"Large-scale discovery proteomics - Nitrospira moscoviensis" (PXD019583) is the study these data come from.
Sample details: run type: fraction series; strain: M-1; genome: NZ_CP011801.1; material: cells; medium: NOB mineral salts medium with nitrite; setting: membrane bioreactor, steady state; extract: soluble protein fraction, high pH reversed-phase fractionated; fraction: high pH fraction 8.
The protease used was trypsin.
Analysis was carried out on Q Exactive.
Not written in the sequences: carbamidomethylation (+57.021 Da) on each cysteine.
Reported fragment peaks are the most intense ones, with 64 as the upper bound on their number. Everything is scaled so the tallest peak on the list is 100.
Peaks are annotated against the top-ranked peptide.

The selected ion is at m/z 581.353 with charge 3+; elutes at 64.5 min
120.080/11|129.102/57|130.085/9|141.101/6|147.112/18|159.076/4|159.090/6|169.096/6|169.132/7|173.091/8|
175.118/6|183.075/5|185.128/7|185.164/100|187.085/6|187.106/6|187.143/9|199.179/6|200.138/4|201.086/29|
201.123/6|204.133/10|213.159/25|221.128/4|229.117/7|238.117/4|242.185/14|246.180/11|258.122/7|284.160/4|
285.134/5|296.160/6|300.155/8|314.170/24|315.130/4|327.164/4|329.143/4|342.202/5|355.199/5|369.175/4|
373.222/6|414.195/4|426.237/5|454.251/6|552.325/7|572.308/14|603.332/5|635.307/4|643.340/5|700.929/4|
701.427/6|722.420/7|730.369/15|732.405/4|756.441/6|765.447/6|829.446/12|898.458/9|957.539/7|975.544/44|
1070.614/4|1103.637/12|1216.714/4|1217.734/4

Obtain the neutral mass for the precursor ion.
Computed: 1741.037 Da. Method: (m/z − 1.00728) × 3.

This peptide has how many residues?
Residues: 15.

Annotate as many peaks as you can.
immonium F (120.080), y1-H2O (129.102), y1-NH3 (130.085), y1 (147.112), internal EA-CO (173.091), internal EA-H2O (183.075), internal AI (185.128), a2 (185.164), internal EA (201.086), internal VE-CO (201.123), b2 (213.159), internal VE (229.117), internal IK (242.185), y2 (246.180), internal EAI-H2O (296.160), internal VEA (300.155), internal EAI (314.170), b3 (342.202), internal KPF (373.222), y9^2 (552.325), y5 (603.332), y12^2 (700.929), y12^2 iso1 (701.427), internal PFKLDE (730.369), y13-H2O^2 (756.441), y13^2 (765.447), y8-H2O (957.539), y8 (975.544), y9 (1103.637), y10 (1216.714)

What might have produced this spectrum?
LVEAIIKPFKLDEVK (99%)